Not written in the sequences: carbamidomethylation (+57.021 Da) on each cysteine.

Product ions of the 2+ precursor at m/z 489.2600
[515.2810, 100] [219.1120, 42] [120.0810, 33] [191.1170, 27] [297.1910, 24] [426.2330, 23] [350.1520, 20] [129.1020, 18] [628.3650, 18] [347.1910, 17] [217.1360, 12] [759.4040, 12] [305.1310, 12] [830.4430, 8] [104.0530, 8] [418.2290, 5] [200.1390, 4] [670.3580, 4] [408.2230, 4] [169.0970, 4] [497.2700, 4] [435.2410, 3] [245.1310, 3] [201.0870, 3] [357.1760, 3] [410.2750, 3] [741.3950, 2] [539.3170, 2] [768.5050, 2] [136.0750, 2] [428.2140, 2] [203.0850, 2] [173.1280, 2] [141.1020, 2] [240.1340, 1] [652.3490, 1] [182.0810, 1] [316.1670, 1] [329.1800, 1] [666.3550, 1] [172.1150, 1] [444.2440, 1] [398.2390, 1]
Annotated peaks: 515.2810 (y5+), 219.1120 (b2+), 120.0810 (F immonium), 191.1170 (a2+), 297.1910 (int(PAK)), 426.2330 (int(PAKE)), 350.1520 (b3+), 628.3650 (y6+), 347.1910 (y3+), 217.1360 (int(MI-CO)), 759.4040 (y7+), 830.4430 (y8+), 104.0530 (M immonium), 418.2290 (y4+), 200.1390 (int(AK)), 169.0970 (int(PA)), 497.2700 (y5-H2O+), 245.1310 (int(MI)), 201.0870 (y2-H2O+), 410.2750 (int(IPAK)), 741.3950 (y7-H2O+), 203.0850 (int(AM)), 141.1020 (int(PA-CO)), 316.1670 (int(AMI)), 329.1800 (y3-H2O+)
Possible peptides:
1. FAMIPAKEA - 99%
Molecular formula: C45H72N10O12S | Calculated monoisotopic mass: 976.5052 Da | Explained intensity: 86% | Cleavages seen: 6 of 8 | Order not fixed by the main ion series: K7-A9

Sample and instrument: The study looks for mycobacterial peptides presented by HLA molecules on THP-1 macrophages infected with BCG, to find new tuberculosis vaccine antigens. HLA class I (W6/32) peptides were eluted from infected cells under several conditions (live or heat-killed BCG, with or without IFN-gamma plus anti-IL10, harvested at 1 or 7 days). Each sample was split into two HPLC fraction pools. Experimental condition: organism: Homo sapiens infected with Mycobacterium bovis BCG; strain: THP-1; material: macrophage-like cells (PMA-differentiated); treatment: infection with BCG-GFP; extract: HLA class I-bound peptides (W6/32 immunoprecipitation); fraction: pooled odd HPLC fractions. Sample preparation did not include digestion with a protease. Data acquired on Orbitrap Fusion Lumos.